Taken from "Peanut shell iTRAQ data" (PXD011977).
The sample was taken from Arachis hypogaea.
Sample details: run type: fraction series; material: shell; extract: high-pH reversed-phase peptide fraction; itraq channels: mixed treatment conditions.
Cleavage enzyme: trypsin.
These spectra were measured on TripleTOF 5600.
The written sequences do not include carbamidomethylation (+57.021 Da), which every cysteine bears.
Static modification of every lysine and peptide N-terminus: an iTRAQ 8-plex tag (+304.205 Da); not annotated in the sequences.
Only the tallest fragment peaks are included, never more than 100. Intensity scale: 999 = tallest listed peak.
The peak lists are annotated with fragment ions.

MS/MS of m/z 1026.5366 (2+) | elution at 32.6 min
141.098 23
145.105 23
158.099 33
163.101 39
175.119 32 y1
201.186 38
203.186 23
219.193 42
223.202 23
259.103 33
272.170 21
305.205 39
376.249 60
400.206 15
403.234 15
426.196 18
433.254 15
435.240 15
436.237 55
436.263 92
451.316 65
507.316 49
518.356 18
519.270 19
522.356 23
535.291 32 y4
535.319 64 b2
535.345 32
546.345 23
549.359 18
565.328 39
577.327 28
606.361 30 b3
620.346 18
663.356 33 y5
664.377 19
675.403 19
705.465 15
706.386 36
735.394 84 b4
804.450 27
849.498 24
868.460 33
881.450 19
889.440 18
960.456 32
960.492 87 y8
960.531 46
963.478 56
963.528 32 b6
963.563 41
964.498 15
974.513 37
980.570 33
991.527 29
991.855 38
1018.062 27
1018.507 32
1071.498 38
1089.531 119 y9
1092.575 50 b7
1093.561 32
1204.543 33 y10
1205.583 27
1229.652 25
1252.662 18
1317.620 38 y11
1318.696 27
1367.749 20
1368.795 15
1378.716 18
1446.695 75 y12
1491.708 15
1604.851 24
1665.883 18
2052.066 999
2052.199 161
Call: MVAELDEPAEQNFVR
Confidence in the match: 99%
Chemical formula: C82[13C]7H142N23[15N]O29S | Bond coverage: 9 of 14 | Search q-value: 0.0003 | Observed mass: 2051.059 Da | Order taken from the database: M1-V2, P8-E10, N12-V14